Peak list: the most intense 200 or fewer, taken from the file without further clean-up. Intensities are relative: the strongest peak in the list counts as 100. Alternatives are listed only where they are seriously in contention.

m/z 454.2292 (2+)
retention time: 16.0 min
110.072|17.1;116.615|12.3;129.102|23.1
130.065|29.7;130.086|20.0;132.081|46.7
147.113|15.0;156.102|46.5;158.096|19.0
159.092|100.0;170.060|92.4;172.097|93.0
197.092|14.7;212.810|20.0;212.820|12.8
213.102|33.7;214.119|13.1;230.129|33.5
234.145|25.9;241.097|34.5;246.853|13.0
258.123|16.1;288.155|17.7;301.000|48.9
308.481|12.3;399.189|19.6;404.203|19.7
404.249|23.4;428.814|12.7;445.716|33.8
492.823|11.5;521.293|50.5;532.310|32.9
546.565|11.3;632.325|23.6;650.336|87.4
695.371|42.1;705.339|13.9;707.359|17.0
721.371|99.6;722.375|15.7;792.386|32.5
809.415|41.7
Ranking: {"WAESK[+72.0211]SK": "90%"}
Modifications: lactylation on K5; Elemental formula: C40H62N10O14; Monoisotopic mass: 906.4447 Da; Mass error: -0.9 ppm; Bond coverage: 5 of 6; Protein: glutathione transferase (LOC113203382, A0A6J1S3R3); Position in protein: 40-46; Measured neutral mass: 906.444 Da; Order taken from the database: S4-K5
Fragment annotation: 129.102 is y1-H2O+, 130.086 is y1-NH3+, 147.113 is y1+, 159.092 is immonium W, 230.129 is a2+, 234.145 is y2+, 258.123 is b2+, 445.716 is parent-NH3++, 521.293 is y4+, 632.325 is y5-H2O+, 650.336 is y5+, 721.371 is y6+, 722.375 is y6+ iso1

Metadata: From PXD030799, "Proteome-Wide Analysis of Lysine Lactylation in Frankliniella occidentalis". Source species: Frankliniella sp. BIOUG14947-G11. The digestion used trypsin. Data were collected with HCD fragmentation on Q Exactive HF.